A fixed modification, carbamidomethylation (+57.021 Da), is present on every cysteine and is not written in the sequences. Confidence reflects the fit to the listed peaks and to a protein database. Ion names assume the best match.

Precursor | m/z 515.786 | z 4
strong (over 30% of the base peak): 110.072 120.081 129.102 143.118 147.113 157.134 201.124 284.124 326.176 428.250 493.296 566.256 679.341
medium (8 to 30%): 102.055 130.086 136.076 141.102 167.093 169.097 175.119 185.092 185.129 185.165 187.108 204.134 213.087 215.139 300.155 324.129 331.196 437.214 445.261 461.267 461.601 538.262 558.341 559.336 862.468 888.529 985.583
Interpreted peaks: 102.055 [imm E]; 110.072 [imm H]; 129.102 [y1-H2O]; 130.086 [y1-NH3]; 141.102 [int(PA-CO)]; 147.113 [y1]; 169.097 [int(PA)]; 185.092 [int(PS)]; 215.139 [a2]; 284.124 [int(PAD)]; 300.155 [b3]; 324.129 [int(EGH)]; 331.196 [y3]; 428.250 [y4]; 437.214 [b4]; 461.267 [y13³⁺]; 461.601 [y13³⁺ isotope]; 493.296 [y9²⁺]; 538.262 [a5]; 558.341 [int(PPHLI)]; 566.256 [b5]; 679.341 [b6]; 888.529 [y8]; 985.583 [y9]
Putative IDs:
1. LEGHELPADLPPHLIPPSK - confident
Elemental formula: C95H150N24O27
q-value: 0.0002
Species: Mus musculus
Residues the ladder does not order: L1-G3, P7-L10, P12-I15, P17-S18

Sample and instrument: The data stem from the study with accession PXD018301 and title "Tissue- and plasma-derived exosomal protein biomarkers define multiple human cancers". Species in the dataset: Homo sapiens and Mus musculus. The sample: strain: 4T1 (breast cancer cell line); material: exosomes from cell culture supernatant; extract: sequential ultracentrifugation, tryptic digest. The digest was prepared with trypsin. The technique used to fragment the peptides was HCD.